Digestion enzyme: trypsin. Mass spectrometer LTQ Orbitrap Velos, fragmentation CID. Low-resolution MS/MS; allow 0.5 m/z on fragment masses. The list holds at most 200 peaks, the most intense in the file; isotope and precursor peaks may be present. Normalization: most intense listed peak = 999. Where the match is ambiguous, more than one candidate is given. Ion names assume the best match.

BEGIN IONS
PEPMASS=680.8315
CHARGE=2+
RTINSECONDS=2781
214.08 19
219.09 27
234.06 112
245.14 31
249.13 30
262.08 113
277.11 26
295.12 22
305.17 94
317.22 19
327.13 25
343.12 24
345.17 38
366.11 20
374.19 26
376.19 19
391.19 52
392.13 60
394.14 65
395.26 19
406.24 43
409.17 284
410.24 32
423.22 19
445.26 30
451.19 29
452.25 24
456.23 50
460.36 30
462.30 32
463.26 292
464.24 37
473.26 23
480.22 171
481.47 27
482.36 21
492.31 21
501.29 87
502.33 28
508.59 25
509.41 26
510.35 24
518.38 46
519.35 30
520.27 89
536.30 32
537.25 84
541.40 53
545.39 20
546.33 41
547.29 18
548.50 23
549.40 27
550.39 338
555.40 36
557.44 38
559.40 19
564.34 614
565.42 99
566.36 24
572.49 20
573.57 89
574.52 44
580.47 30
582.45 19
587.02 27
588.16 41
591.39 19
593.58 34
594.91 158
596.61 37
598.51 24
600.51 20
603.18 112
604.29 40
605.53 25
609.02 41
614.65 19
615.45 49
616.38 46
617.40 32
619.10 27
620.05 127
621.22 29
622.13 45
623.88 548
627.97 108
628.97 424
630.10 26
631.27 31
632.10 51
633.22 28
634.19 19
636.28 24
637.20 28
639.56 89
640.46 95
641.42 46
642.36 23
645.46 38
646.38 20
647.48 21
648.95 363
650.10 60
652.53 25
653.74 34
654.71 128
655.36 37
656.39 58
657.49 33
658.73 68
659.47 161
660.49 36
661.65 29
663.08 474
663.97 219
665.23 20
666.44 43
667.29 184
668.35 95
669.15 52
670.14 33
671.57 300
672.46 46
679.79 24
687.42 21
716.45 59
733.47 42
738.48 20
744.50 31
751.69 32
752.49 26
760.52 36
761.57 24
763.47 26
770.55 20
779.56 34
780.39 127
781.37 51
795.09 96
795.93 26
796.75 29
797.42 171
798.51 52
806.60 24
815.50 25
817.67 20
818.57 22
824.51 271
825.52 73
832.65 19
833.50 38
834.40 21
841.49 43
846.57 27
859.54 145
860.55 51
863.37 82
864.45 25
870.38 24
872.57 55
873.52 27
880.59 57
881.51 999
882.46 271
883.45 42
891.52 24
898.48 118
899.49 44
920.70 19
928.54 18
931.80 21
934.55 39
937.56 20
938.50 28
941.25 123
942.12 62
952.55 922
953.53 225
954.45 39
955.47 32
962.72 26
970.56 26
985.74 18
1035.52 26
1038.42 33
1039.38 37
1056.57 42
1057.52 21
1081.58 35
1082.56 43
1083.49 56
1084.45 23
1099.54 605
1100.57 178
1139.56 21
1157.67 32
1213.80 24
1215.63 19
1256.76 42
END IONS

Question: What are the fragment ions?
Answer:
mz,ion
305.17,y(3)
406.24,y(4)
463.26,y(5)
564.34,y(6)
824.51,y(8)
881.51,y(9)
952.55,y(10)
1099.54,y(11)
550.39,y(11) 2+
623.88,y(12) 2+
262.08,b(2)
409.17,b(3)
480.22,b(4)
537.25,b(5)
797.42,b(7)
898.48,b(8)
1056.57,b(10)
445.26,y(5)-H2O
546.33,y(6)-H2O
659.47,y(7)-H2O
934.55,y(10)-H2O
1081.58,y(11)-H2O
1082.56,y(11)-NH3
245.14,b(2)-NH3
391.19,b(3)-H2O
392.13,b(3)-NH3
462.30,b(4)-H2O
520.27,b(5)-NH3
667.29,b(6)-NH3
780.39,b(7)-NH3
1139.56,b(11)-H2O
234.06,a(2)
671.57,precursor-H2O 2+
410.24,b(3) 13C
464.24,y(5) 13C
565.42,y(6) 13C
660.49,y(7)-H2O 13C
668.35,b(6)-NH3 13C
781.37,b(7)-NH3 13C
798.51,b(7) 13C
825.52,y(8) 13C
882.46,y(9) 13C
899.49,b(8) 13C
953.53,y(10) 13C
1057.52,b(10) 13C
1100.57,y(11) 13C

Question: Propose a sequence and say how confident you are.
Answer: NFM(ox)AGFITGTTGK, probability 0.99